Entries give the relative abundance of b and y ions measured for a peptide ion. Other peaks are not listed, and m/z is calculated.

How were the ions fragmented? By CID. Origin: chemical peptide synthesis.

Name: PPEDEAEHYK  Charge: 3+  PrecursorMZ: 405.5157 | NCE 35
147.113 5 y1
195.113 1 b2
224.121 8 y3^2
288.642 3 y4^2
310.176 13 y2
324.155 21 b3
388.682 23 y6^2
439.182 32 b4
446.196 4 y7^2
447.235 25 y3
453.185 22 b8^2
510.717 4 y8^2
534.717 42 b9^2
559.243 100 y9^2
568.225 23 b5
576.278 13 y4
639.262 7 b6
647.315 5 y5
768.305 5 b7
776.357 2 y6
891.384 5 y7

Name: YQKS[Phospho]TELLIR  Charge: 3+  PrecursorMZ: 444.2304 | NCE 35
175.119 7 y1
201.147 4 y3^2
257.689 16 y4^2
288.203 41 y2
292.129 21 b2
294.115 2 b4^2
322.211 2 y5^2
344.639 1 b5^2
372.734 6 y6^2
401.287 74 y3
409.160 38 b6^2
420.224 6 b3
456.234 3 y7^2
465.702 18 b7^2
514.371 54 y4
520.281 100 y8^2
522.244 10 b8^2
578.786 3 b9^2
584.310 10 y9^2
587.223 6 b4
643.414 7 y5
817.313 6 b6
930.397 3 b7

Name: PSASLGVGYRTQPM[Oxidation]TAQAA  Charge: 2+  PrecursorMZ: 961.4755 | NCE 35
343.161 2 b4
456.245 3 b5
461.235 2 y5
494.764 3 b10^2
513.267 2 b6
545.288 7 b11^2
612.335 8 b7
669.357 2 b8
705.324 53 y7
731.361 4 b14^2
733.856 2 y14^2
781.885 6 b15^2
790.398 2 y15^2
817.404 21 b16^2
832.420 7 b9
833.382 6 y8
833.914 5 y16^2
869.433 4 y17^2
881.433 69 b17^2
912.949 2 y18^2
916.952 78 b18^2
934.430 4 y9
988.521 12 b10
1089.569 7 b11
1090.531 17 y10
1217.627 100 b12
1253.594 8 y11
1310.616 34 y12
1314.680 2 b13
1409.684 5 y13
1461.715 7 b14
1466.706 16 y14
1562.763 3 b15
1579.790 3 y15
1633.800 9 b16
1666.822 2 y16